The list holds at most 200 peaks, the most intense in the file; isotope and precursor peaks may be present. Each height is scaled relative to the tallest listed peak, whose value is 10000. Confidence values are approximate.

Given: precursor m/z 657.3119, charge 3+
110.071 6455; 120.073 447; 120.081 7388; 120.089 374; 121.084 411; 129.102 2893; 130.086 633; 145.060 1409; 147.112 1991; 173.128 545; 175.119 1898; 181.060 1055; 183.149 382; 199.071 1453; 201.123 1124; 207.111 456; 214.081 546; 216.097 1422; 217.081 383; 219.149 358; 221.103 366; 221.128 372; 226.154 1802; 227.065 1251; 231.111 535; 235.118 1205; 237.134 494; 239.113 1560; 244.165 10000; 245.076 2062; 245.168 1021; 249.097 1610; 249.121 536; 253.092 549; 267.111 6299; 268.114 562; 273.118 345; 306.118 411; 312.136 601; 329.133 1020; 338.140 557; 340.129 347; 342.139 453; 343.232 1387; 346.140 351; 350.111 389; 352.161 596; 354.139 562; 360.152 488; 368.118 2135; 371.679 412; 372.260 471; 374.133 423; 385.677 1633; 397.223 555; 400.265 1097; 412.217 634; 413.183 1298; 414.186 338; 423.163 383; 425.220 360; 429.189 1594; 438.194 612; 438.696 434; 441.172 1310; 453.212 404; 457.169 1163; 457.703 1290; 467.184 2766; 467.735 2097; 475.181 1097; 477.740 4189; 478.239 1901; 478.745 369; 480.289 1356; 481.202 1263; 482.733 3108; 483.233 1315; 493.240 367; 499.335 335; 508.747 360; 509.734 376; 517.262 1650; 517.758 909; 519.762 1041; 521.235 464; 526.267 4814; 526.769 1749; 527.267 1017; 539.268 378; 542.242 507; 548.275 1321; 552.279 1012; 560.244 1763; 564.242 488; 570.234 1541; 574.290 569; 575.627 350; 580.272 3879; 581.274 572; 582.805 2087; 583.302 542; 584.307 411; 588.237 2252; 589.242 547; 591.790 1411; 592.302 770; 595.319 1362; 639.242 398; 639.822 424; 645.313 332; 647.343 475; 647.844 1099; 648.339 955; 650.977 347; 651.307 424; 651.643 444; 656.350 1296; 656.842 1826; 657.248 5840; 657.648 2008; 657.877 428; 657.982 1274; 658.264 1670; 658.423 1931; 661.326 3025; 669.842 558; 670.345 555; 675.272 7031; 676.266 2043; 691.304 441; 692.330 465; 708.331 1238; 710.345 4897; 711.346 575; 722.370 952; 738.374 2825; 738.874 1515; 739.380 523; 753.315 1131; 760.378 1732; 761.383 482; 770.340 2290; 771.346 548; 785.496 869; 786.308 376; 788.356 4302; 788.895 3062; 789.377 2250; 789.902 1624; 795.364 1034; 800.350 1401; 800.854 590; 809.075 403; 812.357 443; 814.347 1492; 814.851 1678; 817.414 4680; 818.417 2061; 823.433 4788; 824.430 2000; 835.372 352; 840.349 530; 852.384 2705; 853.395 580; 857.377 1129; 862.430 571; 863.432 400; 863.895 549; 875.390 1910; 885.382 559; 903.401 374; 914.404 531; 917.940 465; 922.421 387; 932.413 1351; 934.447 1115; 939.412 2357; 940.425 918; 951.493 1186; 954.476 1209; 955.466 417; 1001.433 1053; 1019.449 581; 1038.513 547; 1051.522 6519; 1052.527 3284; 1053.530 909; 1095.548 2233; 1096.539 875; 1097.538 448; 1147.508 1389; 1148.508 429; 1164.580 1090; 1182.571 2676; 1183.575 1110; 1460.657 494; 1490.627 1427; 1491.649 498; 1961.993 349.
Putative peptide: HESSFSLSGSQIDDHVPK (high, 99%)
Chemical formula: C84H128N24O31
Monoisotopic mass: 1968.9177 Da
Error: -2.0 ppm
Matched intensity: 50%
Protein's organism: Homo sapiens
Measured neutral mass: 1968.914 Da
Peak labels: {"110.071": "H immonium", "120.081": "F immonium", "121.084": "F immonium isotope", "129.102": "y1-18", "130.086": "y1-17", "145.060": "int. SG", "147.112": "y1", "173.128": "int. SL-28", "199.071": "int. ES-18", "201.123": "int. SL", "216.097": "int. SQ", "217.081": "int. ES", "226.154": "y2-18", "237.134": "int. HV", "239.113": "a2", "244.165": "y2", "245.168": "y2 isotope", "249.097": "b2-18", "253.092": "int. DH", "267.111": "b2", "268.114": "b2 isotope", "273.118": "int. GSQ", "329.133": "b6-18^2+", "338.140": "b6^2+", "343.232": "y3", "352.161": "int. DHV", "354.139": "b3", "360.152": "int. SGSQ", "368.118": "int. DDH", "385.677": "b7-18^2+", "412.217": "y7^2+", "423.163": "b4-18", "429.189": "b8-18^2+", "438.194": "b8^2+", "438.696": "b8^2+ isotope", "441.172": "b4", "457.703": "b9-18^2+", "467.184": "int. DDHV", "467.735": "y8-17^2+", "480.289": "y4", "481.202": "int. IDDH", "519.762": "y9^2+", "539.268": "y10-18^2+", "548.275": "y10^2+", "560.244": "a5", "570.234": "b5-18", "588.237": "b5", "589.242": "b5 isotope", "591.790": "y11^2+", "595.319": "y5", "639.822": "y12-17^2+", "675.272": "b6", "692.330": "y6-18", "710.345": "y6", "711.346": "y6 isotope", "770.340": "b7-18", "771.346": "b7-18 isotope", "788.356": "b7", "814.347": "b15^2+", "814.851": "b15^2+ isotope", "823.433": "y7", "824.430": "y7 isotope", "857.377": "b8-18", "863.895": "b16^2+", "875.390": "b8", "903.401": "b17-18^2+", "914.404": "b9-18", "932.413": "b9", "934.447": "y8-17", "951.493": "y8", "1001.433": "b10-18", "1019.449": "b10", "1038.513": "y9", "1095.548": "y10", "1147.508": "b11", "1148.508": "b11 isotope", "1164.580": "y11-18", "1182.571": "y11", "1183.575": "y11 isotope", "1490.627": "b14"}

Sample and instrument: Sample source (organism): Homo sapiens. Ions fragmented via HCD.